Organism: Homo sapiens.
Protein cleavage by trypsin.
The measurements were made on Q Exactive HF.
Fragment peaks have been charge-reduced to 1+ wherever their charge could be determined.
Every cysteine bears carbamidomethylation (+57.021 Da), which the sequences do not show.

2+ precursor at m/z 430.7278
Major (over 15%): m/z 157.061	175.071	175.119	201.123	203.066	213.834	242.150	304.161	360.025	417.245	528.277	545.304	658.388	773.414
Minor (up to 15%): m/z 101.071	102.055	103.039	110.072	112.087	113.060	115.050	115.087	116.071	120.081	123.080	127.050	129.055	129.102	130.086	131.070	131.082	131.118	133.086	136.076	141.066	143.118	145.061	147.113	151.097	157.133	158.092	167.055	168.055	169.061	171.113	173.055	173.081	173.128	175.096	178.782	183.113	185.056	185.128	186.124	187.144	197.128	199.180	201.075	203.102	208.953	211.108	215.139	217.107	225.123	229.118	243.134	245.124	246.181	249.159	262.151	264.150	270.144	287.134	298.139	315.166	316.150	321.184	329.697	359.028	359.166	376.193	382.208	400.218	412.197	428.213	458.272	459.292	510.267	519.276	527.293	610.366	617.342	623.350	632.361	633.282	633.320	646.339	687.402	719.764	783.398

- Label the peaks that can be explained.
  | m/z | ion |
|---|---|
| 175.12 | y1 |
| 304.16 | y2 |
| 417.25 | y3 |
| 545.30 | y4 |
| 658.39 | y5 |
| 329.70 | y5^2+ |
| 773.41 | y6 |
| 203.07 | b2 |
| 316.15 | b3 |
| 158.09 | y1-NH3 |
| 287.13 | y2-NH3 |
| 400.22 | y3-NH3 |
| 527.29 | y4-H2O |
| 528.28 | y4-NH3 |
| 264.15 | y4-H2O^2+ |
| 321.18 | y5-NH3^2+ |
| 185.06 | b2-H2O |
| 298.14 | b3-H2O |
| 175.07 | a2 |
| 201.12 | int DL-CO |
| 215.14 | int LE-CO |
| 225.12 | int LE-H2O |
| 229.12 | int DL |
| 242.15 | int LQ |
| 243.13 | int LE |
| 101.07 | imm(Q) |
| 102.06 | imm(E) |
| 112.09 | imm(R-NH3) |

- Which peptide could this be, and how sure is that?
  SDLQLER (almost certain, 99%)

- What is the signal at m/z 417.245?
  You are looking at y3 at m/z 417.245, which corresponds to the last 3 residues (LER), charge 1+.

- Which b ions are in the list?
  b2 and b3.

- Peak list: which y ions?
  y1, y2, y3, y4, y5 and y6.

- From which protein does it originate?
  Tubulin beta-3 chain (TUBB3, Q13509), residues 40 to 46; it is shared, with other genes numbering 4.